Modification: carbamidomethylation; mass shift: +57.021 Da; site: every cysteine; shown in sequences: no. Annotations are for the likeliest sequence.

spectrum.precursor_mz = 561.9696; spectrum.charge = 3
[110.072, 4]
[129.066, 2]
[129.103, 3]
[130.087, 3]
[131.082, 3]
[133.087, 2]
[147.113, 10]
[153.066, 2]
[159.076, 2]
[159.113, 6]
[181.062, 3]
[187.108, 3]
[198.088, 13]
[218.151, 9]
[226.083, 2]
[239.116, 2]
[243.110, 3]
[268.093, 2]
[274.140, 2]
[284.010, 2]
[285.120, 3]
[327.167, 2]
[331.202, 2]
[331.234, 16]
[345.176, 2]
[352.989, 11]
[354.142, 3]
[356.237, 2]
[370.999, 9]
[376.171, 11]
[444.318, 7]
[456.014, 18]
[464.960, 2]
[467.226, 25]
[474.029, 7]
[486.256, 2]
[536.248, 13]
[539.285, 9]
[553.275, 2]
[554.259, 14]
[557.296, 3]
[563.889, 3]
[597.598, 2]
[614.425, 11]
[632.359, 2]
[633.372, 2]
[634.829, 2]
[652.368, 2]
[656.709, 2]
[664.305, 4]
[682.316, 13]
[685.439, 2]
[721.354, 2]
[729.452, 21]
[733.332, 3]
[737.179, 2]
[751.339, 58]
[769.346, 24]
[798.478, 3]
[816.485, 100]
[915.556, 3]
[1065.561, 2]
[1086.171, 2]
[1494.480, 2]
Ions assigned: y1 at 147.113, y3 at 331.234, y4 at 444.318, y6 at 614.425, y7 at 729.452, y8 at 816.485, y9 at 915.556, b2 at 239.116, b3 at 354.142, b4 at 467.226, b5 at 554.259, b6 at 682.316, b7 at 769.346, y1-H2O at 129.103, y1-NH3 at 130.087, y8-H2O at 798.478, b5-H2O at 536.248, b6-H2O at 664.305, b7-H2O at 751.339, b7-H2O^2 at 376.171, internal SV-CO at 159.113, internal SV at 187.108, internal SVS at 274.140, Imm-H at 110.072
Proposed peptides:
1) HTDISQSVSN[Deamidated]GLIAIK - almost certain, 98%
Calculated monoisotopic mass: 1682.8839 Da
Matched intensity: 71%
From protein: Anaphase-promoting complex subunit 4 (ANAPC4, Q9UJX5)
Position in protein: 604-619
Neutral mass: 1682.887 Da
Residues the ladder does not order: H1-T2, G11-L12, A14-I15

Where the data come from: The sample under study is from Homo sapiens. enzyme=trypsin. Precursor fragmentation: HCD.